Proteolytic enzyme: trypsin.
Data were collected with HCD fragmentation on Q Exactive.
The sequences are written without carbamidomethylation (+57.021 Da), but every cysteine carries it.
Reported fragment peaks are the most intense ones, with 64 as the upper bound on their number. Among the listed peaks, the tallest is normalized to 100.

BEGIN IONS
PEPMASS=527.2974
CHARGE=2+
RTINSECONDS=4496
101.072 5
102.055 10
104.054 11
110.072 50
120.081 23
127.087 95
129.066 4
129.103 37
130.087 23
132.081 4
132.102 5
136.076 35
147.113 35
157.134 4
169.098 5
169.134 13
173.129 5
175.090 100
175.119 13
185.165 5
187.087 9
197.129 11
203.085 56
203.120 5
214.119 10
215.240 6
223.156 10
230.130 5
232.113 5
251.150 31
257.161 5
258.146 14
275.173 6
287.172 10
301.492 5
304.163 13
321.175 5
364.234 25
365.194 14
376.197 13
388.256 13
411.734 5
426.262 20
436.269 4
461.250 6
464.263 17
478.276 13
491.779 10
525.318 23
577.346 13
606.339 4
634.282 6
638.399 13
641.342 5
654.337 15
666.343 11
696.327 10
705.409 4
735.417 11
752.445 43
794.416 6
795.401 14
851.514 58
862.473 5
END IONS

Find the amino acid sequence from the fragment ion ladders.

Precursor record: m/z 527.2974 | charge 2+ | neutral mass 1052.580 Da.

y ladder, starting at 19.018 for water plus a proton, read from the C-terminus:
y1 147.113: +128.095 = K
y2 275.173: +128.060 = Q
y3 388.256: +113.083 = L/I
y4 525.318: +137.062 = H
y5 638.399: +113.081 = L/I
y6 752.445: +114.046 = N
y7 851.514: +99.069 = V
Step from the final y ion to the whole peptide (MH+): 202.07 = a gap that could be A + M, or D + S

We read the b series from the N-terminus, starting from a proton (1.007):
b2 203.085: +202.078 = a gap that could be A + M, or D + S, or T + T
b? 666.343: +463.258 = an open gap
Delta (MH+ - H2O - last b): 369.23 = an open gap

These steps get as far as <202.078>VNLHLQK, leaving the gaps open. I and L are not distinguished.

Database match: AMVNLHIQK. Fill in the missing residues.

202.078 Da is AM, whose residues add up to 202.078.
Peptide mass: 1052.580 Da (calculated).

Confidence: very strong
Peak labels: 175.090 is a2, 851.514 is y7, 203.085 is b2, 110.072 is imm(H), 752.445 is y6, 129.103 is y1-H2O, 147.113 is y1, 251.150 is internal LH, 364.234 is internal LHI, 130.087 is y1-NH3, 525.318 is y4, 426.262 is y7 2+, 464.263 is internal VNLH, 365.194 is internal NLH, 258.146 is y2-NH3, 388.256 is y3, 638.399 is y5, 478.276 is internal NLHI, 666.343 is b6, 104.054 is imm(M), 735.417 is y6-NH3, 491.779 is y8 2+, 214.119 is internal VN, 223.156 is internal LH-CO, 275.173 is y2, 257.161 is y2-H2O, 101.072 is imm(Q)